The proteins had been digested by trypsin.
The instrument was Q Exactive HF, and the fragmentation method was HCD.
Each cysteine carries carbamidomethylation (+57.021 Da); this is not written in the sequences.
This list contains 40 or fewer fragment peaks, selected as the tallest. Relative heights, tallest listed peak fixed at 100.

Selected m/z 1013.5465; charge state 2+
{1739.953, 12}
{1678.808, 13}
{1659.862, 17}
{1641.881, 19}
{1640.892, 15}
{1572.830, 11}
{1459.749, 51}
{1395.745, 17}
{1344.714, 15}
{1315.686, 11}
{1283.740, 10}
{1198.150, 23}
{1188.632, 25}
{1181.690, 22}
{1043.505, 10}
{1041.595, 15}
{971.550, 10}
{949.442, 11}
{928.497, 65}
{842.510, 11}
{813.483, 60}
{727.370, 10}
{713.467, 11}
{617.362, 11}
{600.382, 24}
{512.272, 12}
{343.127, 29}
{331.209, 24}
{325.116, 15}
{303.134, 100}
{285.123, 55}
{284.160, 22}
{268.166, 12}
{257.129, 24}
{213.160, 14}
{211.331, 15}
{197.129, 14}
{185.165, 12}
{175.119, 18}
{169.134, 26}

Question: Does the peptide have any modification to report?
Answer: Affirmative: deamidation on N7 and oxidation on M10.

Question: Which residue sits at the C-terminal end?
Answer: Arginine, i.e. R.

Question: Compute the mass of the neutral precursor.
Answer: Multiplying (m/z − 1.00728) by 2 gives a neutral mass of 2025.078 Da.

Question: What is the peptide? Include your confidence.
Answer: GIPVSLN[Deamidated]GVM[Oxidation]LDPVTLVER - firm

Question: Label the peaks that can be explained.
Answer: y1 (175.119) | b3 (268.166) | internal PVS (284.160) | internal PVSLN[Deamidated] (512.272) | y5 (617.362) | y7 (813.483) | y9 (1041.595) | y10 (1188.632) | y12 (1344.714) | y13-CH4SO (1395.745) | y13 (1459.749) | y14 (1572.830) | y15 (1659.862)

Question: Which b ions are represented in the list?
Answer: b3.

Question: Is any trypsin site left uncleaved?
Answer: None.

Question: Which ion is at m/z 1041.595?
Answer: The ion y9 accounts for m/z 1041.595: the last 9 residues (LDPVTLVER), charge 1+.

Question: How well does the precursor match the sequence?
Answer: The m/z calculates to 1013.5481, so the error is -1.6 ppm.